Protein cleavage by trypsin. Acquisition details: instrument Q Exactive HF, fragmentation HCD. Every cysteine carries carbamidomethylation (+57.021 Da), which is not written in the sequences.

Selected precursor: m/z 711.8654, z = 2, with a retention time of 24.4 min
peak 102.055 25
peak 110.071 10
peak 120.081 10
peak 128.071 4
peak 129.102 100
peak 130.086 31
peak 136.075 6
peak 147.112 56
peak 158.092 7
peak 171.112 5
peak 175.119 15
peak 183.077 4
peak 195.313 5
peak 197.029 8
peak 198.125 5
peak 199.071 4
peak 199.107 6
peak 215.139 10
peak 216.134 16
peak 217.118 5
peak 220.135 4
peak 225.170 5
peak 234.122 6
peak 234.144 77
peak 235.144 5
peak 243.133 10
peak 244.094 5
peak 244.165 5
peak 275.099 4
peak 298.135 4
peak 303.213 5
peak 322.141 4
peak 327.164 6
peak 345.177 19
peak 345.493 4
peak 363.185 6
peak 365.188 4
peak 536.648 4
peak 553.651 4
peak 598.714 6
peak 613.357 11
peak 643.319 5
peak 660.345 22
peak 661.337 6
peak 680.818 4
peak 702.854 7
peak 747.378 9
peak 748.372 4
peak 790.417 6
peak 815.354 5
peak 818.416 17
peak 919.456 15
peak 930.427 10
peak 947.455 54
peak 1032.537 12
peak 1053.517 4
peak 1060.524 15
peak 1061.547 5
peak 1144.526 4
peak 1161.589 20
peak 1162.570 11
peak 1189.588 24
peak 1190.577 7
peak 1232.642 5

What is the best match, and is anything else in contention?
RIFQDSAELESK [very strong]

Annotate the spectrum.
Imm-E: 102.055
Imm-F: 120.081
y1-H2O+: 129.102
y1-NH3+: 130.086
y1+: 147.112
int. EL-CO: 215.139
y2-H2O+: 216.134
y2-NH3+: 217.118
y2+: 234.144
int. EL: 243.133
int. QD: 244.094
y3-H2O+: 345.177
y3+: 363.185
b6-H2O++: 365.188
b5-NH3+: 643.319
b5+: 660.345
p-H2O++: 702.854
b6+: 747.378
a7+: 790.417
b7+: 818.416
a8+: 919.456
b8-NH3+: 930.427
b8+: 947.455
a10+: 1161.589
b10+: 1189.588

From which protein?
Ribonucleoside-diphosphate reductase subunit M2 (Rrm2, P11157), residues 50 to 61.

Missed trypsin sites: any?
The peptide has 1, after R1.

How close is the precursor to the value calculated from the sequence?
theoretical_mz=711.8648; error=+0.8 ppm.

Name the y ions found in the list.
y1, y2 and y3.